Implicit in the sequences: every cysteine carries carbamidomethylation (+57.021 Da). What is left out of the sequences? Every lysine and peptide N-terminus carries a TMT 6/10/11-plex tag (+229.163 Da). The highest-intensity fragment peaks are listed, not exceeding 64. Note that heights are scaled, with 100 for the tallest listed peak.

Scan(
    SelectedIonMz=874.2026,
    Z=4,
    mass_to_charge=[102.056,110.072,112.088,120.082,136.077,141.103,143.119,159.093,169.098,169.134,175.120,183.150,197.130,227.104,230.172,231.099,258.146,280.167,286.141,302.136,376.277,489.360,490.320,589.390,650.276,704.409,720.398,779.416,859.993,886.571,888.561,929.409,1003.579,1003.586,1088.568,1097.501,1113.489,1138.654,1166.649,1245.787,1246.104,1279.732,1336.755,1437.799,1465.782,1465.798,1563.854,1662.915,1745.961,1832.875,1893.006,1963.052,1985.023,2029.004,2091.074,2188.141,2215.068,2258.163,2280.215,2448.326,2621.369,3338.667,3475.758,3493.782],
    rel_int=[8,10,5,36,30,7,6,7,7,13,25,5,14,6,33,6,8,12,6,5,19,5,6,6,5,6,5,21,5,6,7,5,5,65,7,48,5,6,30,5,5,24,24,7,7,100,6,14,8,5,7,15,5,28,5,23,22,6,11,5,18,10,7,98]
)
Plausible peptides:
1. KTAEDYLGEPVTEAVITVPAYFNDSQR + a sodium ion in place of a proton (+21.982 Da) (site open) | 0.40
What each peak is:
175.120,y(1)
929.409,y(7)
1097.501,y(9)
1832.875,y(16)
2029.004,y(18)
2215.068,y(20)
1246.104,y(22)^2+
888.561,b(4)
1003.579,b(5)
1166.649,b(6)
1279.732,b(7)
1336.755,b(8)
1465.798,b(9)
1985.023,b(14)
2280.215,b(17)-H2O
1138.654,a(6)
1437.799,a(9)
3493.782,prec
141.103,internal PA-CO
169.098,internal PA
169.134,internal PV-CO
197.130,internal PV
227.104,internal EP
302.136,internal TAE
102.056,immonium E
112.088,immonium R-NH3
120.082,immonium F
136.077,immonium Y
230.172,cleaved tag

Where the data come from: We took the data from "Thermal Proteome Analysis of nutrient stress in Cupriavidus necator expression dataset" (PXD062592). Material from Cupriavidus necator H16 was analysed. The sample: strain: H16; material: cells. The protease used was trypsin. The instrument in this experiment was Q Exactive. Processing: isotope clusters collapsed and converted to charge 1; other peaks left as measured.